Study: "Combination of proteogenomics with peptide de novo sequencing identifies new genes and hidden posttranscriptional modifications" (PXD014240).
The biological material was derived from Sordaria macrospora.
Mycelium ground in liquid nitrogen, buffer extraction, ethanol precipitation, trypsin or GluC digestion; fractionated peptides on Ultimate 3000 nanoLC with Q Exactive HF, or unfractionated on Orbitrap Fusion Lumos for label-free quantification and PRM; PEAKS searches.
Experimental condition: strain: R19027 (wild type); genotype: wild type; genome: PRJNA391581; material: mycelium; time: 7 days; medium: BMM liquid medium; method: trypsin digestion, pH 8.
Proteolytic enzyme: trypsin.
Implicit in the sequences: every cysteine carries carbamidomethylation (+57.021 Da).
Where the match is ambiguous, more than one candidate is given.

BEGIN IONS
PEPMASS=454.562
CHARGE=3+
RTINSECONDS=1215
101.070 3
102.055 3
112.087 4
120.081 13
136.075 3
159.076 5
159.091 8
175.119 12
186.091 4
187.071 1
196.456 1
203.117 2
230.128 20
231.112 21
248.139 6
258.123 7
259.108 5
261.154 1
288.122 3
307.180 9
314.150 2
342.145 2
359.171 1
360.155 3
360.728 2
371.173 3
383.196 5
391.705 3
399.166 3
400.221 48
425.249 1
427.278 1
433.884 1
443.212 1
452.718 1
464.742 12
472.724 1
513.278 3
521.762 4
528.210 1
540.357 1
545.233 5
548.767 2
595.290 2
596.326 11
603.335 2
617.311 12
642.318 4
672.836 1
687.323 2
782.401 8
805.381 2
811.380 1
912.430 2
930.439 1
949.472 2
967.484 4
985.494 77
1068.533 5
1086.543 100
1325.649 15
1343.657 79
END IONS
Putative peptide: QFTGEWGRPQR - near certain, 99%
Explained intensity: 65%
Protein: Glucoamylase (SMACR_06215, A0A8S8ZMJ2)
Residues: 187-197
Organism: Sordaria macrospora
Residues whose order the peaks leave open: G7-Q10
Peak assignments:
* 1086.54 = y9
* 985.49 = y8
* 400.22 = y6^2
* 120.08 = F immonium
* 464.74 = y7^2
* 617.31 = y10^2
* 175.12 = y1
* 596.33 = y5-NH3
* 307.18 = y5^2
* 159.09 = W immonium
* 782.40 = y6-NH3
* 258.12 = b2-H2O
* 248.14 = a2
* 159.08 = int TG
* 259.11 = b2-NH3
* 1068.53 = y9-H2O
* 545.23 = b5-H2O
* 112.09 = R-NH3 immonium
* 967.48 = y8-H2O
* 102.06 = E immonium
* 360.16 = b3-NH3
* 101.07 = a1
* 288.12 = int TGE
* 391.71 = y6-NH3^2
* 187.07 = int GE
* 359.17 = b3-H2O
* 472.72 = b8-H2O^2